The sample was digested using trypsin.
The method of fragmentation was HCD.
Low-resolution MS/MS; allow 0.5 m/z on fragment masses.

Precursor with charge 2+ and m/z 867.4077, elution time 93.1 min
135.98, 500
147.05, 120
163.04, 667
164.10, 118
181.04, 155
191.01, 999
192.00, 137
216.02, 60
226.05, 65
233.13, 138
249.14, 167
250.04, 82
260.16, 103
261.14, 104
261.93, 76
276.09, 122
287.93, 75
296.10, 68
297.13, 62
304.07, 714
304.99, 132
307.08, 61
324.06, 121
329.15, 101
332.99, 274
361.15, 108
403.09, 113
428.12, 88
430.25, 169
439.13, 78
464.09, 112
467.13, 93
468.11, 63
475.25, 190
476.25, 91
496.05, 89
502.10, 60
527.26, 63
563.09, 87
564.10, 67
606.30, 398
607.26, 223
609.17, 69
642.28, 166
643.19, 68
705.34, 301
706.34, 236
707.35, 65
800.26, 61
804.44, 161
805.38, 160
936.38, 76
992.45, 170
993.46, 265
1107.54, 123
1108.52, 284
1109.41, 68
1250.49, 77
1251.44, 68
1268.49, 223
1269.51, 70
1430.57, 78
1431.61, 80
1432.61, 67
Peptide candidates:
  (carb)-FLYC(cam)DGMVVMNTLK (90%)
Mods: carbamylation on the N-terminus and carbamidomethylation on C4
Molecular formula: C76H120N18O22S3
Mass error: +1.3 ppm
Matched intensity: 51%
Ion assignments:
| m/z | ion |
|---|---|
| 191.01 | b1 |
| 304.07 | b2 |
| 163.04 | a1 |
| 135.98 | immonium Y |
| 606.30 | y5 |
| 705.34 | y6 |
| 475.25 | y4 |
| 992.45 | y9 |
| 804.44 | y7 |
| 1107.54 | y10 |
| 276.09 | a2 |
| 147.05 | y1 |
| 361.15 | y3 |
| 260.16 | y2 |
| 467.13 | b3 |
| 1431.61 | y12 13C |
| 1430.57 | y12 |
| 439.13 | a3 |
| 1250.49 | y11-NH3 |
| 609.17 | b4-H2O |
| 1251.44 | y11-NH3 13C |